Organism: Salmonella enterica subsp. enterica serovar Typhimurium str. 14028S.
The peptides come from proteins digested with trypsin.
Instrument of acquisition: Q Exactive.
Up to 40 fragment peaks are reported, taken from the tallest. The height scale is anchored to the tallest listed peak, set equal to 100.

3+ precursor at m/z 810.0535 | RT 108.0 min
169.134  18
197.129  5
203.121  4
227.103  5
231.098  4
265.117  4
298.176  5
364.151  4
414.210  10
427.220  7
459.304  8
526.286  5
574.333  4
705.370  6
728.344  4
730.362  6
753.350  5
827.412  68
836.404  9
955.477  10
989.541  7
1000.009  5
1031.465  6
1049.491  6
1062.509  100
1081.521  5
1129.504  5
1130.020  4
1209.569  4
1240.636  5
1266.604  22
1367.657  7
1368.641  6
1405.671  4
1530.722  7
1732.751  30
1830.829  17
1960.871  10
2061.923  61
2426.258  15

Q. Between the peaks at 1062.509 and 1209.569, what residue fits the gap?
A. Gap of 147.060 observed, consistent with residue mass 147.068 for phenylalanine (F).

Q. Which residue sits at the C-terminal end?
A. K, that is, lysine.

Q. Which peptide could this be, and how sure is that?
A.
1) GLPVTEVSDYTGFPEMMDGRVK | very high

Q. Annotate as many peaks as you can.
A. internal PV-CO 169.134, internal PV 197.129, internal PE 227.103, internal TE 231.098, internal YT 265.117, internal PVT 298.176, internal PVTE 427.220, y4 459.304, internal PVTEV 526.286, y5 574.333, y6 705.370, y20^3 753.350, y7 836.404, y18^2 1031.465, y9 1062.509, y10 1209.569, y11 1266.604, y12 1367.657, y13 1530.722, y15 1732.751, y17 1960.871, y18 2061.923